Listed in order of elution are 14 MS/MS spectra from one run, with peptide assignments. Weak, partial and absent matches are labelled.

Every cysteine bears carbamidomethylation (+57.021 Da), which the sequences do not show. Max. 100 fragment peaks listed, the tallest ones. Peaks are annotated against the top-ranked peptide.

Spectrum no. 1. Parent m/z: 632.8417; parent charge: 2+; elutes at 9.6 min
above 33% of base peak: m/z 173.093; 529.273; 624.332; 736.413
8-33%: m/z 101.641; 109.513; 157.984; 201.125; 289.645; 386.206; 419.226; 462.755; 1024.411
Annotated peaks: none made
Likeliest peptide: unassigned

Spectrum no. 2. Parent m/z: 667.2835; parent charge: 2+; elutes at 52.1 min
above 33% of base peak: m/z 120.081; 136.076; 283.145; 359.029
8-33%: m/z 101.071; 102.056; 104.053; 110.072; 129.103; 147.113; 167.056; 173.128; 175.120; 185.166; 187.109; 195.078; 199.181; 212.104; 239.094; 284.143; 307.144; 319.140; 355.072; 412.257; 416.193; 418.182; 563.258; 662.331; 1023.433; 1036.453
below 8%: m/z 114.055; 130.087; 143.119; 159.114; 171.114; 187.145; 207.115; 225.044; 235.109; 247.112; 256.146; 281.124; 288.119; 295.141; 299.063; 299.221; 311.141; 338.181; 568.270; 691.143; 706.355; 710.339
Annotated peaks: 147.113 [y1 +K], 307.144 [y2 +C], 563.258 [y4 +QQ], 662.331 [y5 +V], 1023.433 [y8 +DDM], 311.141 [b2 +YF], 129.103 [y1-H2O], 130.087 [y1-NH3], 418.182 [y3-NH3], 283.145 [a2], 101.071 [immonium Q], 104.053 [immonium M], 120.081 [immonium F], 136.076 [immonium Y]
Likeliest peptide: YFDDMVQQCK
How sure: likely
Other candidates: nothing close

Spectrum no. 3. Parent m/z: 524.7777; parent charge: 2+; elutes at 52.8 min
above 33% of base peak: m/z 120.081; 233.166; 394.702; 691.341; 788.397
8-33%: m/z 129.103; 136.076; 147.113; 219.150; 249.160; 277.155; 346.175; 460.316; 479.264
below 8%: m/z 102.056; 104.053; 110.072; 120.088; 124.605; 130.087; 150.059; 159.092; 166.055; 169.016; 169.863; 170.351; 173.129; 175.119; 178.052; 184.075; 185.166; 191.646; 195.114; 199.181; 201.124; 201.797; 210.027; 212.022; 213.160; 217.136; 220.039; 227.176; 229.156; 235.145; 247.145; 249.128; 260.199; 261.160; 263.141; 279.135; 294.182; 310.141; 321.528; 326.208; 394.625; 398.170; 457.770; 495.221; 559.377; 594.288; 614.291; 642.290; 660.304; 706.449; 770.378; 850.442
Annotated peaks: 147.113 [y1 +K], 294.182 [y2 +F], 479.264 [y4 +GQ], 594.288 [y5 +D], 691.341 [y6 +P], 346.175 [y6^2+], 788.397 [y7 +P], 394.702 [y7^2+], 261.160 [b2 +FI], 129.103 [y1-H2O], 130.087 [y1-NH3], 277.155 [y2-NH3], 770.378 [y7-H2O], 233.166 [a2], 195.114 [PP internal], 310.141 [PPD internal], 398.170 [PDGQ internal], 495.221 [PPDGQ internal], 642.290 [PPDGQF internal], 120.081 [immonium F]
Likeliest peptide: FIPPDGQFK
How sure: very likely
Other candidates: nothing close

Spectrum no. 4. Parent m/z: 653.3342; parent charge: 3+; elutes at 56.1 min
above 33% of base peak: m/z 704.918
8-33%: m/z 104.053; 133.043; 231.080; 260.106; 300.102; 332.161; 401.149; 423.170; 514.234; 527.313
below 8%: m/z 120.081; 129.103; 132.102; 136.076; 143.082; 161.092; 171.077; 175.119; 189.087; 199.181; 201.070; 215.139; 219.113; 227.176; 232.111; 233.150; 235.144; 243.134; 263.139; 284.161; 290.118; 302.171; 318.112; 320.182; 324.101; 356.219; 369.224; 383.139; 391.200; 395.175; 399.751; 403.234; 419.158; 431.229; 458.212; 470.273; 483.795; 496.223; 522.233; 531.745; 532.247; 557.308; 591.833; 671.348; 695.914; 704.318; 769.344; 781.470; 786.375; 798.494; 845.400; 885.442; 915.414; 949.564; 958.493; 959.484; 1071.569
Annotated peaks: none made
Likeliest peptide: not identified
Several fragments fit a peptide of similar m/z: SKTIDQGDLLVDNSTPPR (3+, m/z 652.67): 175.119 [y1], 369.224 [y3], 470.273 [y4], 557.308 [y5], 671.348 [y6], 786.375 [y7], 845.400 [b8], 885.442 [y8], 1071.569 [b10]

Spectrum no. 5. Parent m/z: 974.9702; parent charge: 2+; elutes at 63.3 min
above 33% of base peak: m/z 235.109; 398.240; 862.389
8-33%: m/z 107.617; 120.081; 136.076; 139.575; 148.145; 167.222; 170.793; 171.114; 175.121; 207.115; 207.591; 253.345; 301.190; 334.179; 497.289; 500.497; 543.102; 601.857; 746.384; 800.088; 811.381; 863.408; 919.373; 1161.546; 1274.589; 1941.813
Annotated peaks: 175.121 [y1 +R], 862.389 [y7], 1274.589 [y11], 235.109 [b2 +AY], 334.179 [b3 +V], 207.115 [a2], 136.076 [immonium Y]
Likeliest peptide: AYVNNLNGQIENSDLER
How sure: likely
Other candidates: nothing close

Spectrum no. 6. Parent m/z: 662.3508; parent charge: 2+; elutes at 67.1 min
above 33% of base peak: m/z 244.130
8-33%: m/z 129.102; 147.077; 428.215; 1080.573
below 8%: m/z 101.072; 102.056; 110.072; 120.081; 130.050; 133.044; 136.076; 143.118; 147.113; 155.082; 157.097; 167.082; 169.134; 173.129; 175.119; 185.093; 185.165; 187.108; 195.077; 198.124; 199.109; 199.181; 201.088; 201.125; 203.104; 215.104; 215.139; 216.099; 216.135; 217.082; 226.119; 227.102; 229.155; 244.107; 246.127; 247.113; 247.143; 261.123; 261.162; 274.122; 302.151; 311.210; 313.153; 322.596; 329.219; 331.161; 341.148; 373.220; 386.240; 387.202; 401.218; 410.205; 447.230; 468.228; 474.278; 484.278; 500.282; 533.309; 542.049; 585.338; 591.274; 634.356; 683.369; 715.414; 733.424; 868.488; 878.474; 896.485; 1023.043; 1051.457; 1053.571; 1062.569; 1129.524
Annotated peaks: none made
Likeliest peptide: unassigned

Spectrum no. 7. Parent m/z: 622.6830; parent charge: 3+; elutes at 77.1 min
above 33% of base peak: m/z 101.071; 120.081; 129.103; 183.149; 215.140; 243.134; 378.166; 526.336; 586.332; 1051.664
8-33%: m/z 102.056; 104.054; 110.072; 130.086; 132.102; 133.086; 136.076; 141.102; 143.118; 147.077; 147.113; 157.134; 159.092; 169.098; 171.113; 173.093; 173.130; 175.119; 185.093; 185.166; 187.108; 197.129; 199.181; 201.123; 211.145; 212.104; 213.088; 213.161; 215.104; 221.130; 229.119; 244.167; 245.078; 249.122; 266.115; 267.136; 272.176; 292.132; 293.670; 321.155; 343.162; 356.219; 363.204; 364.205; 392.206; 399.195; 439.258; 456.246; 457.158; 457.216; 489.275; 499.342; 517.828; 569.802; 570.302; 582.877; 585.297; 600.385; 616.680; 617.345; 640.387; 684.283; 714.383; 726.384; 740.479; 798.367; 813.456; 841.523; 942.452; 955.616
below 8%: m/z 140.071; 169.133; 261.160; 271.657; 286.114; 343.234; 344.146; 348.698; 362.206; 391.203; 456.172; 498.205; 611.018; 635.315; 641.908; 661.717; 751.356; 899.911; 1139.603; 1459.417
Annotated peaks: none made
Likeliest peptide: unknown

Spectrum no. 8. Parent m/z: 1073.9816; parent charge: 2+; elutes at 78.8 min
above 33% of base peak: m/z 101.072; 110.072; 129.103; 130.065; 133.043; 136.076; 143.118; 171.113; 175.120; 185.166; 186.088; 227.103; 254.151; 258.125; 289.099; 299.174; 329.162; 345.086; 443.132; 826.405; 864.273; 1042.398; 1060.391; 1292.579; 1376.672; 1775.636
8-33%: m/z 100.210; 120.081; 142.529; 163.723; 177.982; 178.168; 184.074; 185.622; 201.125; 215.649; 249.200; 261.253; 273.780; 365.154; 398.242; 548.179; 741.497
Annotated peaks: none made
Likeliest peptide: no peptide assigned

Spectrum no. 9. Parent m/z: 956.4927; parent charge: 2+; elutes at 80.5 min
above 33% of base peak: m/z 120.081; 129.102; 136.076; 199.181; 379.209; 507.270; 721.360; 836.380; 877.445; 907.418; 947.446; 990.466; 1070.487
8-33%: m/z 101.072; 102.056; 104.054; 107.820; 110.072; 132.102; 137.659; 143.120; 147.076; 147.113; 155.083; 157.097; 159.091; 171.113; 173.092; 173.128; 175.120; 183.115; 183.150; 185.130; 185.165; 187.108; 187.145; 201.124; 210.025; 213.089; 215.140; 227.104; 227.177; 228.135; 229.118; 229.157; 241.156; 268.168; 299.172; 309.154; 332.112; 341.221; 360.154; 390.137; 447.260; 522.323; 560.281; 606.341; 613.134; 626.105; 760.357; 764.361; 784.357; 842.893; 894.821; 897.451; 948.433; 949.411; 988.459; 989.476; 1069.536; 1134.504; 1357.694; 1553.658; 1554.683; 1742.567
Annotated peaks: none made
Likeliest peptide: no peptide assigned

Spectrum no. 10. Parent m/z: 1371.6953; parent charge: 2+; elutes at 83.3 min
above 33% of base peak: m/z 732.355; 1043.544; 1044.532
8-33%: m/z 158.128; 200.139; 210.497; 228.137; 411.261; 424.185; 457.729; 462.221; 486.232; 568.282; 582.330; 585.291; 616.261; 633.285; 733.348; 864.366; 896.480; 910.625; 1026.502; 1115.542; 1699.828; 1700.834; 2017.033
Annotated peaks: none made
Likeliest peptide: no reliable match

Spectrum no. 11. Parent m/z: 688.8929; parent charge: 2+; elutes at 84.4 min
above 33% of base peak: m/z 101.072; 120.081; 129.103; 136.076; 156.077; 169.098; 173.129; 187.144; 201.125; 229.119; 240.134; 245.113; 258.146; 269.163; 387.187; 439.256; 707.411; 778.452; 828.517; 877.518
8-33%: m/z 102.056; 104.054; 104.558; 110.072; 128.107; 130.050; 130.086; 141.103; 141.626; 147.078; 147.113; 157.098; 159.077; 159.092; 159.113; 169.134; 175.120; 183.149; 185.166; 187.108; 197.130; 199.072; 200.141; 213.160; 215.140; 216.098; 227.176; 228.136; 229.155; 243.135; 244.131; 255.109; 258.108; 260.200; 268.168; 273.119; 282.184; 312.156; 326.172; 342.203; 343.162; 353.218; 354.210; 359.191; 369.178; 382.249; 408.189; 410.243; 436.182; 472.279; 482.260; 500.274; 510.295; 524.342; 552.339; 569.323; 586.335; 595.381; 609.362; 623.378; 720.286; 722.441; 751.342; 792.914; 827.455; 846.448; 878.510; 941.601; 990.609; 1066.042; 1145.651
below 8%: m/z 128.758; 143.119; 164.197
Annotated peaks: 147.113 [y1 +K], 260.200 [y2 +L], 828.517 [y8], 941.601 [y9 +I], 159.077 [b2 +TG], 216.098 [b3 +G], 273.119 [b4 +G], 436.182 [b5 +Y], 129.103 [y1-H2O], 130.086 [y1-NH3], 255.109 [b4-H2O], 408.189 [a5], 136.076 [immonium Y]
Likeliest peptide: TGGGYIGGDLLLLK
How sure: very likely
Other candidates: nothing close

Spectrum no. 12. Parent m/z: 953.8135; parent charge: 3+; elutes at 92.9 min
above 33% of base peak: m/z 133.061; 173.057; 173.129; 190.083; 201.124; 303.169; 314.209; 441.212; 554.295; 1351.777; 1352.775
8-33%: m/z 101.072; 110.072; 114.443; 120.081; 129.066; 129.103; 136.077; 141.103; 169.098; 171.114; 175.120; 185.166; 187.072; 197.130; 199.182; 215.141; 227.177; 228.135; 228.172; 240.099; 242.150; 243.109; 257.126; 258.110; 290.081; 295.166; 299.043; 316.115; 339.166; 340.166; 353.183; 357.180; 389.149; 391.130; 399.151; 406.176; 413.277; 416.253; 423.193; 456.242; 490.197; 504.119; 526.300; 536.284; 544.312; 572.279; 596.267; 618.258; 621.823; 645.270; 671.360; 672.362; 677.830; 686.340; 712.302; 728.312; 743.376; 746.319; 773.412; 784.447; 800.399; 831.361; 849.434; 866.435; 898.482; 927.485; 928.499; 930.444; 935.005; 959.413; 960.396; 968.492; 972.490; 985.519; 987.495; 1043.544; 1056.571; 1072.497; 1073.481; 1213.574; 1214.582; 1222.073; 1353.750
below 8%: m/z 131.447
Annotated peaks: none made
Likeliest peptide: no reliable match

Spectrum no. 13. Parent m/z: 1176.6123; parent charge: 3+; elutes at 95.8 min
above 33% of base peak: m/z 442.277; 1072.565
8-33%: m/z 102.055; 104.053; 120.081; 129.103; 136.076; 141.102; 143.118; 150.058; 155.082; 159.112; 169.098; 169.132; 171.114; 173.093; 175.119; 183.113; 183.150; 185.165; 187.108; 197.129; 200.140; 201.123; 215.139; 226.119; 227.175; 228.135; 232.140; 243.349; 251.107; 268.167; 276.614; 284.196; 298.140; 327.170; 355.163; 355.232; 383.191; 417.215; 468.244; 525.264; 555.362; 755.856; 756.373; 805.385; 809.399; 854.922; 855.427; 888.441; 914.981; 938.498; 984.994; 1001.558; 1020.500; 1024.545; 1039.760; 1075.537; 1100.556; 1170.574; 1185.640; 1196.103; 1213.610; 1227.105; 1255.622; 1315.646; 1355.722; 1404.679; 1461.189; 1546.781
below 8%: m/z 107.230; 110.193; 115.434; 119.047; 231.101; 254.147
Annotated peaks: none made
Likeliest peptide: none found

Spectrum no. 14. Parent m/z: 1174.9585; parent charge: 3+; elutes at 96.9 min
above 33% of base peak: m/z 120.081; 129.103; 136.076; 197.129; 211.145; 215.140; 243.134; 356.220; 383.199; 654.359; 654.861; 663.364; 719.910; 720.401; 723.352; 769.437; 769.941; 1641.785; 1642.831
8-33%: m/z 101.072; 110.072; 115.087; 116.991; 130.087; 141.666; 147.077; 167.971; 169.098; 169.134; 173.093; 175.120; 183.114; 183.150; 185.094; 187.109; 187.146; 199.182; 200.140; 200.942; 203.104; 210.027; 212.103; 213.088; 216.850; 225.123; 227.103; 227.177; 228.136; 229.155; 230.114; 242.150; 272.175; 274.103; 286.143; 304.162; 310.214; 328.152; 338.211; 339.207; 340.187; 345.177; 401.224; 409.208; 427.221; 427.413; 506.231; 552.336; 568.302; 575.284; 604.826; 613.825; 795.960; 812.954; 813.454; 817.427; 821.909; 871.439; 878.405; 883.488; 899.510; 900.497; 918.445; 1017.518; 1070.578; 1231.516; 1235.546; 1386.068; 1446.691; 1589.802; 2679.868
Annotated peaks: 175.120 [y1 +R], 304.162 [y2 +E], 506.231 [y4 +SD], 878.405 [y7 +LCV], 1235.546 [y10 +ELD], 723.352 [y12^2+ +PL], 1641.785 [y14 +PV], 899.510 [b9], 613.825 [b12^2+ +PET], 663.364 [b13^2+ +V], 719.910 [b14^2+ +L], 769.437 [b15^2+ +V], 812.954 [b16^2+ +S], 604.826 [b12-H2O^2+], 654.359 [b13-H2O^2+], 654.861 [b13-NH3^2+], 883.488 [b18-NH3^2+], 310.214 [VPL internal], 328.152 [PET internal], 340.187 [IPE internal], 345.177 [VSSA internal], 356.220 [LEL internal], 427.221 [PETV internal], 568.302 [PLELD internal], 120.081 [immonium F], 769.941 [b15^2+ isotope], 813.454 [b16^2+ isotope]
Likeliest peptide: GGGTFLRPIPETVLVSSAVPVPLELDLCVSDER
How sure: very likely
Other candidates: nothing close

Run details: Derived from Marchantia polymorpha. The study sets up miniTurbo-based proximity biotin labelling in the liverwort Marchantia polymorpha, using the plasma membrane SNARE proteins MpSYP12A and MpSYP13B as baits. Streptavidin pulldowns are compared with a Myc co-immunoprecipitation approach to identify candidate interactors of each SNARE. Digested with trypsin. Mass spectrometer: Q Exactive. Fragmentation method: HCD.